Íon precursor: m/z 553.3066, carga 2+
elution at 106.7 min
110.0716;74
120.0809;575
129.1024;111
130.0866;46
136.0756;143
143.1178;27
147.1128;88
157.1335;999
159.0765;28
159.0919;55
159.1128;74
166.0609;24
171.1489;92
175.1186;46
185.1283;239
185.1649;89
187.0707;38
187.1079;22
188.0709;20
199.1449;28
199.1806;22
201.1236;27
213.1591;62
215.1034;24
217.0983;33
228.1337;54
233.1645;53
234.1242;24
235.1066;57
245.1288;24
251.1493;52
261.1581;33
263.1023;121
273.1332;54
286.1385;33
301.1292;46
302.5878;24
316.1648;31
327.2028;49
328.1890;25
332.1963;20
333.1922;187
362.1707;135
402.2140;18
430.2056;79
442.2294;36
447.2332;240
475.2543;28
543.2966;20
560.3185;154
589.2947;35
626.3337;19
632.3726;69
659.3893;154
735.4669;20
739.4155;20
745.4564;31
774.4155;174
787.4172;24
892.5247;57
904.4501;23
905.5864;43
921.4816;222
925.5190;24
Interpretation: AIFDVINWK
Confidence: very strong, 99%
Formula: C54H80N12O13 | Theoretical neutral mass: 1104.5968 Da | Explained intensity: 75% | Cleavages seen: 6 of 8 | Organism: Tenebrio molitor
Peak labels: [(147.11, "y1"), (333.19, "y2"), (447.23, "y3"), (560.32, "y4"), (774.42, "y6"), (921.48, "y7"), (185.13, "b2"), (332.20, "b3"), (129.10, "y1-H2O"), (130.09, "y1-NH3"), (316.16, "y2-NH3"), (430.21, "y3-NH3"), (543.30, "y4-NH3"), (904.45, "y7-NH3"), (157.13, "a2"), (185.16, "int. VI-CO"), (187.11, "int. DV-CO"), (213.16, "int. VI"), (215.10, "int. DV"), (228.13, "int. IN"), (233.16, "int. IF-CO"), (235.11, "int. FD-CO"), (261.16, "int. IF"), (263.10, "int. FD"), (273.13, "int. NW-CO"), (301.13, "int. NW"), (327.20, "int. VIN"), (328.19, "int. DVI"), (362.17, "int. FDV"), (442.23, "int. DVIN"), (475.25, "int. IFDV"), (120.08, "immonium F"), (159.09, "immonium W")]

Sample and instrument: Origin (species): Tenebrio molitor. Sample details: material: ovary; time: 1 days post-eclosion. The protease used was trypsin. For these measurements the instrument was Q Exactive HF and fragmentation was done by HCD.